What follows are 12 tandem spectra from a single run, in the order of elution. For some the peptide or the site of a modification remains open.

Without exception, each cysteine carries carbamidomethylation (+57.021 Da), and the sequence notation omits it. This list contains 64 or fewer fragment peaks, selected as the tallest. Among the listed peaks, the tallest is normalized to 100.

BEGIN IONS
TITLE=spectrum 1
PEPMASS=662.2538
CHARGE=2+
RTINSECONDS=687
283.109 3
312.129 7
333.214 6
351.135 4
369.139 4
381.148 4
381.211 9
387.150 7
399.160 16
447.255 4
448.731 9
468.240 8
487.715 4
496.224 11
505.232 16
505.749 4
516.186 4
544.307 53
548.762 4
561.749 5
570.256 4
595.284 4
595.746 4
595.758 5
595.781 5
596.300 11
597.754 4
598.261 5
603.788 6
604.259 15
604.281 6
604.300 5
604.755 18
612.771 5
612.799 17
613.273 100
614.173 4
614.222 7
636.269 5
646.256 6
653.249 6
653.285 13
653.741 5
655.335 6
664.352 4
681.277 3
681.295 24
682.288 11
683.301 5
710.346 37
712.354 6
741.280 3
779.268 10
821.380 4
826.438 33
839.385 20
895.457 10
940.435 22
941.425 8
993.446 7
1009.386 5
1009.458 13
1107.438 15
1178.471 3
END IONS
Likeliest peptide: SES[Phospho]TENQSYAK (high)
What each peak is: 381.211 y3 | 387.150 b4-98 | 468.240 y4 | 505.232 y9-98(2+) | 516.186 b5-98 | 596.300 y5 | 613.273 p-98(2+) | 614.173 b5 | 653.249 p-18(2+) | 653.741 p-17(2+) | 710.346 y6 | 821.380 y7-18 | 839.385 y7 | 940.435 y8 | 1009.458 y9-98 | 1107.438 y9

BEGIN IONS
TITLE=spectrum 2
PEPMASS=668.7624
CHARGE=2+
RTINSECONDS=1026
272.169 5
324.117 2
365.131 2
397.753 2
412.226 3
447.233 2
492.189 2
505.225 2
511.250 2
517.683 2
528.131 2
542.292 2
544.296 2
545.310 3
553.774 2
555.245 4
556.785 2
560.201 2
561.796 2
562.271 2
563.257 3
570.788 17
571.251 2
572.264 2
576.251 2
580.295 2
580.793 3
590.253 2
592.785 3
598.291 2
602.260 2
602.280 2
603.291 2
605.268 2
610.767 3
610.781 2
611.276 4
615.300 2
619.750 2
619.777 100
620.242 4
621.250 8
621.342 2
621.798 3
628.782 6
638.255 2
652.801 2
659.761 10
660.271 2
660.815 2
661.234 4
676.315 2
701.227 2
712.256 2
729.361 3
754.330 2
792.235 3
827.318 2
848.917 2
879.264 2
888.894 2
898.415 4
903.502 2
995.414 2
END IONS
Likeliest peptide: SRS[Phospho]VS[Phospho]DSSVPR (low) / S[Phospho]RSVS[Phospho]DSSVPR (very low) / SRS[Phospho]VSDS[Phospho]SVPR (very low) / S[Phospho]RSVSDS[Phospho]SVPR (very low)
What each peak is for the leading candidate: 272.169 y2 | 412.226 b4-98 | 492.189 b4-18 | 545.310 y5 | 619.777 p-98(2+) | 659.761 p-18(2+) | 729.361 y7-98 | 792.235 b6 | 827.318 y7 | 879.264 b7 | 995.414 y9-98

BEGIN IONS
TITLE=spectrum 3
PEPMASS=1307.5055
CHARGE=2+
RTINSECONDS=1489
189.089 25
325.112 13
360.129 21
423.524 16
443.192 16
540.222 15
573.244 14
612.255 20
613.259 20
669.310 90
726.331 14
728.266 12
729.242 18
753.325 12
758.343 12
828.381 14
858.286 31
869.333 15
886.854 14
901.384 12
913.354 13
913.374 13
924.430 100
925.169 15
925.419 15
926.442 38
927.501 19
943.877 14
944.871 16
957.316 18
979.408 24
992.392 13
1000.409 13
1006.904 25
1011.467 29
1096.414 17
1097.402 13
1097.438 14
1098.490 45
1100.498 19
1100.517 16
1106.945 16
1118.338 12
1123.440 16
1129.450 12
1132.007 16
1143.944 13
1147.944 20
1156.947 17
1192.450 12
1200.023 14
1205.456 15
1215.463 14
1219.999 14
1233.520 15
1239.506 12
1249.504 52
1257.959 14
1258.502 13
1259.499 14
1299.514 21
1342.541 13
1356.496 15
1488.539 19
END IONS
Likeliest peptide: VSTGDTS[Phospho]PCGTEEDSSPASPMHER (low) / VS[Phospho]TGDTSPCGTEEDSSPASPMHER (very low) / VSTGDT[Phospho]SPCGTEEDSSPASPMHER (very low) / VST[Phospho]GDTSPCGTEEDSSPASPMHER (very low)
What each peak is for the leading candidate: 669.310 y5 | 924.430 y8 | 943.877 y17(2+) | 1011.467 y9 | 1098.490 y10 | 1106.945 b22-98(2+) | 1205.456 y22-18(2+) | 1257.959 y23(2+) | 1258.502 p-98(2+)

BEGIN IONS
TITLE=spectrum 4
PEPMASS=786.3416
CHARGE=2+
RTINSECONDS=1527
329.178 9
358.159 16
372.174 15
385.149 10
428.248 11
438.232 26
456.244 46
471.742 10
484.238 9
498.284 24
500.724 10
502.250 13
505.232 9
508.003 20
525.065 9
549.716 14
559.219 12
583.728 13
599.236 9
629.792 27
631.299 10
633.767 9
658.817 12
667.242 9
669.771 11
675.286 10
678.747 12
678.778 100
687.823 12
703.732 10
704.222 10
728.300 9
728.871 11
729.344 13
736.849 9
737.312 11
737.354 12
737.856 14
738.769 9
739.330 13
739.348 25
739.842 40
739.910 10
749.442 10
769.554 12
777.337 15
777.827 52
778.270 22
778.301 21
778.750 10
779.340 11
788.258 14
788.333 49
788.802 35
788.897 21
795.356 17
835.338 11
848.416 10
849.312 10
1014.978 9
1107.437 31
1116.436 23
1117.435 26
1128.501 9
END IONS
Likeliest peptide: QDLVPGS[Phospho]PDDSHPK (low) / QDLVPGSPDDS[Phospho]HPK (very low)
What each peak is for the leading candidate: 329.178 a3 | 428.248 a4 | 438.232 b4-18 | 456.244 b4 | 549.716 y10-18(2+) | 737.354 p-98(2+) | 737.856 p-98(2+)+i | 777.337 p-18(2+) | 777.827 p-17(2+) | 795.356 y7 | 1116.436 y10 | 1117.435 y10+i

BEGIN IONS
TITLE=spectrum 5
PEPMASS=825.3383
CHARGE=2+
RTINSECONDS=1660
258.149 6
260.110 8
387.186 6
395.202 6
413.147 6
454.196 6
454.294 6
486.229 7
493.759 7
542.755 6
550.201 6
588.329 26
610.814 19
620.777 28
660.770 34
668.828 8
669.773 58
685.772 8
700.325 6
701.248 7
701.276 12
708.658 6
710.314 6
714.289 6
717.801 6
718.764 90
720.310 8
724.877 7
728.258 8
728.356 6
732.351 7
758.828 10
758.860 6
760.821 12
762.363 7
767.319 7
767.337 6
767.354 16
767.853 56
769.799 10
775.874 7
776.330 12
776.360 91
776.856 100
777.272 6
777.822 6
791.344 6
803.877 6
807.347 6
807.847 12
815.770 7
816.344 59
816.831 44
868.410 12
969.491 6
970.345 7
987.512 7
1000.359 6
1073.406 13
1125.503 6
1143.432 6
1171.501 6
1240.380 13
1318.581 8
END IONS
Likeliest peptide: ESDFSDTLS[Phospho]PSKEK (fairly high)
What each peak is: 493.759 y9-98(2+) | 588.329 y5 | 760.821 y13(2+) | 776.360 p-98(2+) | 776.856 p-98(2+)+i | 816.344 p-18(2+) | 816.831 p-17(2+) | 868.410 y7 | 1318.581 y11

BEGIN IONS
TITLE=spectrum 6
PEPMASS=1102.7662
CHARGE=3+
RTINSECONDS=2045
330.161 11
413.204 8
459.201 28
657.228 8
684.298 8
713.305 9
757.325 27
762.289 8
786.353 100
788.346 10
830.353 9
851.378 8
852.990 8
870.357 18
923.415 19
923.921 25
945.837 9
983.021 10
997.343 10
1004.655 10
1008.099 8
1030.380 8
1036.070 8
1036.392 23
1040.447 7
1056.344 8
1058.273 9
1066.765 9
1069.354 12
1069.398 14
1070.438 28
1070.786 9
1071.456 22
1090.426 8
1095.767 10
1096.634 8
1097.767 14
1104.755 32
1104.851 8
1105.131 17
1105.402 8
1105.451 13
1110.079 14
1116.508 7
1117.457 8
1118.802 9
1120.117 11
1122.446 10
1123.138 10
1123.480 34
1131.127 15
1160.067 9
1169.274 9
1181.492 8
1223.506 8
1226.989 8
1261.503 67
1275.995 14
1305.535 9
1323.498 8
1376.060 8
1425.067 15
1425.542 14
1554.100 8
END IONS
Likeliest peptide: TVEEPSNPEASSSTSVT[Phospho]PDVS[Phospho]DNEPDHYR (very low) / TVEEPSNPEASSSTS[Phospho]VTPDVS[Phospho]DNEPDHYR (very low)
What each peak is for the leading candidate: 330.161 b3 | 459.201 b4 | 757.325 b7 | 762.289 y12(2+) | 945.837 y15(2+) | 1123.480 b11-18

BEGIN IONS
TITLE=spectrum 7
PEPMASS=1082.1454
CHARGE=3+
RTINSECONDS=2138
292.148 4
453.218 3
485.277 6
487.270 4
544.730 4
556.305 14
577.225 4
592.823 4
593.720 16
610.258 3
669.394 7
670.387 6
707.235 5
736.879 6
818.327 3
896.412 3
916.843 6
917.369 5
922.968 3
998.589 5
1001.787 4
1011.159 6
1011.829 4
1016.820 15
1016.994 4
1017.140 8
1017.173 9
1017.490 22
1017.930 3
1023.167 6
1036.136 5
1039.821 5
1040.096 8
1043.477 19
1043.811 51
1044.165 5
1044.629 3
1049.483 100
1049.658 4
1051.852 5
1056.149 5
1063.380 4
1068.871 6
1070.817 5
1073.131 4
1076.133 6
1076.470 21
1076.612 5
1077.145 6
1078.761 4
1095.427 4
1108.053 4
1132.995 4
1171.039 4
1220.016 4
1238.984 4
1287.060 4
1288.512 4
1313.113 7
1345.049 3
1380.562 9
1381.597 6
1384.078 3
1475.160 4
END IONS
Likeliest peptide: KAEGVALTNATGAVESTSQAGDRGS[Phospho]VSSY[Phospho]DR (very low) / KAEGVALTNATGAVESTSQAGDRGS[Phospho]VSS[Phospho]YDR (very low) / KAEGVALTNATGAVESTSQAGDRGS[Phospho]VS[Phospho]SYDR (very low) / KAEGVALTNATGAVESTSQAGDRGSVS[Phospho]S[Phospho]YDR (very low)
What each peak is for the leading candidate: 485.277 b5 | 544.730 y9-98(2+) | 556.305 b6 | 592.823 b13(2+) | 593.720 y9(2+) | 669.394 b7 | 707.235 y5 | 916.843 y16(2+) | 1049.483 p-98(3+) | 1076.133 p-18(3+) | 1076.470 p-17(3+) | 1108.053 b23(2+) | 1288.512 y24(2+) | 1313.113 b27(2+) | 1345.049 y25(2+) | 1380.562 y26(2+)

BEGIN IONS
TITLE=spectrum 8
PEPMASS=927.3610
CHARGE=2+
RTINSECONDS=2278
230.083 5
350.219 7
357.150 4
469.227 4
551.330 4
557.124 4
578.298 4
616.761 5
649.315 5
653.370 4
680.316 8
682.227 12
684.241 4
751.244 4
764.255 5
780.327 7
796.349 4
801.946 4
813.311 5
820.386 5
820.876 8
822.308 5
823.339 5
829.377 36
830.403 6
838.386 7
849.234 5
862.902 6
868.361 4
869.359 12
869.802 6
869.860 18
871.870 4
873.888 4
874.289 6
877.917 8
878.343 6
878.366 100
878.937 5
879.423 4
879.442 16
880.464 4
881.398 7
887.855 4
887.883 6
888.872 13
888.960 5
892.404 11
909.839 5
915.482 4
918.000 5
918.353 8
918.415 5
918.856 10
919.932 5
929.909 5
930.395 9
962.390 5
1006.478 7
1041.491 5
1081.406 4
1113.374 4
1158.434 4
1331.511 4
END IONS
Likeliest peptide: RGS[Phospho]WDS[Phospho]LPDTSTTDR (fairly high)
What each peak is: 469.227 b4-98 | 680.316 y6 | 682.227 b5 | 751.244 b6-98 | 849.234 b6 | 878.366 p-98(2+) | 892.404 y8 | 918.353 p-18(2+) | 918.856 p-17(2+)

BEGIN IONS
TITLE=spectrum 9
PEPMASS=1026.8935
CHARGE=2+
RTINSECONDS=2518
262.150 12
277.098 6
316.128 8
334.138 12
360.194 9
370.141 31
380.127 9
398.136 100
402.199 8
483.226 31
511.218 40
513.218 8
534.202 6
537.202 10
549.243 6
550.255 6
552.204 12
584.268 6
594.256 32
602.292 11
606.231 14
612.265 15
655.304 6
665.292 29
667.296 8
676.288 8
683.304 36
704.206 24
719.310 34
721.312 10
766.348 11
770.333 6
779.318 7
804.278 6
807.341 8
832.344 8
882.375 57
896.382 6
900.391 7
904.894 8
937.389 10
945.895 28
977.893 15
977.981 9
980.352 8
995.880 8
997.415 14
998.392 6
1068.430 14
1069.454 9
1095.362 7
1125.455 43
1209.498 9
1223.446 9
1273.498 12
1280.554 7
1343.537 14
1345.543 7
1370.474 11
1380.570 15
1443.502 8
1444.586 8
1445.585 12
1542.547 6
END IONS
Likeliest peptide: M[Oxidation]SYLTAM[Oxidation]GADYLS[Phospho]CDSR (high)
What each peak is: 262.150 y2 | 334.138 b3-64 | 370.141 a3 | 380.127 b3-18 | 398.136 b3 | 483.226 a4 | 511.218 b4 | 537.202 y4 | 584.268 a5 | 594.256 b5-18 | 606.231 y5-98 | 612.265 b5 | 655.304 a6 | 665.292 b6-18 | 683.304 b6 | 704.206 y5 | 719.310 y6-98 | 882.375 y7-98 | 977.893 p-98(2+) | 980.352 y7 | 997.415 y8-98 | 1068.430 y9-98 | 1095.362 y8 | 1125.455 y10-98 | 1223.446 y10 | 1343.537 y12-98 | 1370.474 y11 | 1444.586 y13-98 | 1445.585 y13-98+i | 1542.547 y13

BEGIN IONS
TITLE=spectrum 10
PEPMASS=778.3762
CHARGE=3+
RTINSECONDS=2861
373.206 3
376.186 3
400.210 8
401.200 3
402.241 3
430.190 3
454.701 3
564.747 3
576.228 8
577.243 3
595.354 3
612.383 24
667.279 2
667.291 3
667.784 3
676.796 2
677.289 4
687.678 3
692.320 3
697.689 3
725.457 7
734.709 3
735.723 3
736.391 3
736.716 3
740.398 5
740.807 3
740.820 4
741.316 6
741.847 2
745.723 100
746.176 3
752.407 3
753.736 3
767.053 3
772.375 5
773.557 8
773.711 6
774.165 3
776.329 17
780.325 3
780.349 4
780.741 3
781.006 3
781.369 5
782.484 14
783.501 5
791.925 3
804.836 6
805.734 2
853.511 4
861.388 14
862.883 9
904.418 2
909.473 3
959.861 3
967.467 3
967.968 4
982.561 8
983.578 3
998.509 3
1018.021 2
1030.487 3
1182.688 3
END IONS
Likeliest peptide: GWRPSS[Phospho]REDSLEAGLPLQVR (low) / GWRPS[Phospho]SREDSLEAGLPLQVR (low)
What each peak is for the leading candidate: 400.210 b3 | 401.200 internal SLEA | 402.241 y3 | 576.228 b9(2+) | 595.354 y5-17 | 612.383 y5 | 667.291 b11-18(2+) | 667.784 b11-17(2+) | 725.457 y6 | 740.820 b12(2+) | 741.316 b12(2+)+i | 745.723 p-98(3+) | 772.375 p-18(3+) | 776.329 b13(2+) | 782.484 y7 | 791.925 y14(2+) | 804.836 b14(2+) | 853.511 y8 | 861.388 b15(2+) | 967.467 y17(2+) | 967.968 y17(2+)+i | 982.561 y9 | 1030.487 b18(2+) | 1182.688 y11

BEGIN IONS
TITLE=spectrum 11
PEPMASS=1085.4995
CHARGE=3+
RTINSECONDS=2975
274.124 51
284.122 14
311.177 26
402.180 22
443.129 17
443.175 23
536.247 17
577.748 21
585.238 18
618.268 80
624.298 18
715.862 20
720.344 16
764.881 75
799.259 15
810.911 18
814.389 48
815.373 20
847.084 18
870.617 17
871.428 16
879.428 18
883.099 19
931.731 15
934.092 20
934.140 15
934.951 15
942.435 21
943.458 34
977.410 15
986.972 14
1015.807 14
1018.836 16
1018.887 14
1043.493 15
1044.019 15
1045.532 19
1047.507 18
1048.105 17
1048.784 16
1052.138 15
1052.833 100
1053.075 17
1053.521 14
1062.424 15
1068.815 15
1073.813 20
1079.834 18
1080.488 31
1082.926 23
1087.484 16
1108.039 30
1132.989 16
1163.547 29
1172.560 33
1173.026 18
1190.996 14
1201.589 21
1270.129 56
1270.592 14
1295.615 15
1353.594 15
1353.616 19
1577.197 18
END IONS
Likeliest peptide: LCQFS[Phospho]PVQELSEQTPETSPDKEEASIPK (fairly high)
What each peak is: 274.124 b2 | 402.180 b3 | 618.268 b5-98 | 715.862 y13(2+) | 814.389 b7-98 | 934.951 y17-17(2+) | 942.435 b8-98 | 943.458 y17(2+) | 986.972 y18(2+) | 1043.493 y19(2+) | 1052.833 p-98(3+) | 1079.834 p-17(3+) | 1108.039 y20(2+) | 1163.547 y21-17(2+) | 1270.129 y23(2+) | 1353.616 y24(2+)

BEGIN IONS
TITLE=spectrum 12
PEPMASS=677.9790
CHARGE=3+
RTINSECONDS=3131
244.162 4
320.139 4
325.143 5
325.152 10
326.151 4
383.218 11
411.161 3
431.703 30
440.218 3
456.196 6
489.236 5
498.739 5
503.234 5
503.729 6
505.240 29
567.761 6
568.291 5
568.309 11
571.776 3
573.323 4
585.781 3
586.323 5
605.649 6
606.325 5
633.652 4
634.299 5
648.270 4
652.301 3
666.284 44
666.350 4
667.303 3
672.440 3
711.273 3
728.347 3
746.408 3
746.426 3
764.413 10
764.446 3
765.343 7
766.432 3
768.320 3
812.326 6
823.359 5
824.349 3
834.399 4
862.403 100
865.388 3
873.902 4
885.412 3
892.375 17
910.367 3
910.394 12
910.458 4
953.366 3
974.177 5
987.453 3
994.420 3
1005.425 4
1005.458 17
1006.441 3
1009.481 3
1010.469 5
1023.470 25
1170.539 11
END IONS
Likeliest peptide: GDLVHDDASIFPVPSAS[Phospho]PK (fairly high)
What each peak is: 244.162 y2 | 411.161 y3 | 431.703 y8(2+) | 503.234 b10-18(2+) | 505.240 y9(2+) | 568.309 y6-98 | 585.781 b11(2+) | 634.299 b12(2+) | 648.270 y6-18 | 666.284 y6 | 765.343 y7 | 823.359 b8 | 862.403 y8 | 865.388 y16-17(2+) | 873.902 y16(2+) | 892.375 b9-18 | 910.394 b9 | 1005.458 b10-18 | 1009.481 y9 | 1023.470 b10 | 1170.539 b11

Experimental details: The specimen is from Homo sapiens. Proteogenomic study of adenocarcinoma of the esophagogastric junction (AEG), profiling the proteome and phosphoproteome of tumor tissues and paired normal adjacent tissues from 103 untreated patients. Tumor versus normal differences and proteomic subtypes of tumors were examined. Cleaved with trypsin. Tandem mass spectra were obtained on autoflex.